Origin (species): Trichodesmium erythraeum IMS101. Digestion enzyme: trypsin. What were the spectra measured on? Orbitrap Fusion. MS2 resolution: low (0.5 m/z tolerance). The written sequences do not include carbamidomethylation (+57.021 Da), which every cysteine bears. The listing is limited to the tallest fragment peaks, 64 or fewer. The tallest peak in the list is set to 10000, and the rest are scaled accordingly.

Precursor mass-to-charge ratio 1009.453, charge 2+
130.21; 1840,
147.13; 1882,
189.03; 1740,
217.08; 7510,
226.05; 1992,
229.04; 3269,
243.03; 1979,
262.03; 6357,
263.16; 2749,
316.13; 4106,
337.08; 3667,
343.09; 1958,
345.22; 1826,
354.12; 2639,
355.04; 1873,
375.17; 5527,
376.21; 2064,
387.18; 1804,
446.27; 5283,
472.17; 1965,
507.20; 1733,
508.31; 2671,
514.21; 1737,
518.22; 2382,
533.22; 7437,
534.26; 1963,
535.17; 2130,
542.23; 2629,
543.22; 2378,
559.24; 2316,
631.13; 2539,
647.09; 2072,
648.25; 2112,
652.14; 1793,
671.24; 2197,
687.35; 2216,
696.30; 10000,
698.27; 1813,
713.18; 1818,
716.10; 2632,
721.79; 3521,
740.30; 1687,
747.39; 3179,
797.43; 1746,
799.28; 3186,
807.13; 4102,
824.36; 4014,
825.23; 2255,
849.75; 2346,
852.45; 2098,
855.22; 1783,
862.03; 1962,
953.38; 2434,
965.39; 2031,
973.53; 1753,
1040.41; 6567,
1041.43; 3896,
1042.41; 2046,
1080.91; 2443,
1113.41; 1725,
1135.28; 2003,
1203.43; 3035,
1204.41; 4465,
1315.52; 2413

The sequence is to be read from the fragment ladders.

With m/z 1009.453 and charge 2+, the precursor has a neutral mass of 2016.891 Da.

From a start of water plus a proton (19.018), the y ions read from the C-terminal end:
y1 147.13: +128.11 = K/Q
y2 262.03: +114.90 = D
y3 375.17: +113.14 = L/I
y4 446.27: +71.10 = A
y5 533.22: +86.95 = S
y6 696.30: +163.08 = Y
y7 824.36: +128.06 = K/Q
y8 953.38: +129.02 = E
y9 1040.41: +87.03 = S
y10 1203.43: +163.02 = Y
Spacing between the final y ion and MH+: 814.47 = an unassigned stretch

b ladder, read from the N-terminal end, beginning with a proton (1.007):
b2 217.08: +216.07 = a mass that would fit D + T, or E + S
b3 316.13: +99.05 = V
b5 559.24: +243.11 = a mass that would fit D + K/Q, or E + N, or G + W, or R + S
b6 687.35: +128.11 = K/Q

Across the two ladders, b 687.35 to the complement of y 1203.43: 128.13 = K/Q

Reading, N- to C-terminus: (216.07 Da)V(243.11 Da)(K/Q)(K/Q)YSE(K/Q)YSALD(K/Q) (unresolved stretches are given as masses). L is written for L/I.

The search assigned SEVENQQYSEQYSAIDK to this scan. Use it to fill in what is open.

216.07: SE, 216.075 by calculation
243.11: EN, 243.086 by calculation
The whole peptide comes to 2016.891 Da, against 2016.891 measured.

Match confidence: 0.99
Fragment assignments:
| m/z | ion |
|---|---|
| 696.30 | y6 |
| 217.08 | b2 |
| 533.22 | y5 |
| 1040.41 | y9 |
| 262.03 | y2 |
| 375.17 | y3 |
| 446.27 | y4 |
| 316.13 | b3 |
| 824.36 | y7 |
| 1041.43 | y9+i |
| 1203.43 | y10 |
| 542.23 | b5-NH3 |
| 953.38 | y8 |
| 559.24 | b5 |
| 825.23 | y7+i |
| 687.35 | b6 |
| 534.26 | y5+i |
| 147.13 | y1 |
| 189.03 | a2 |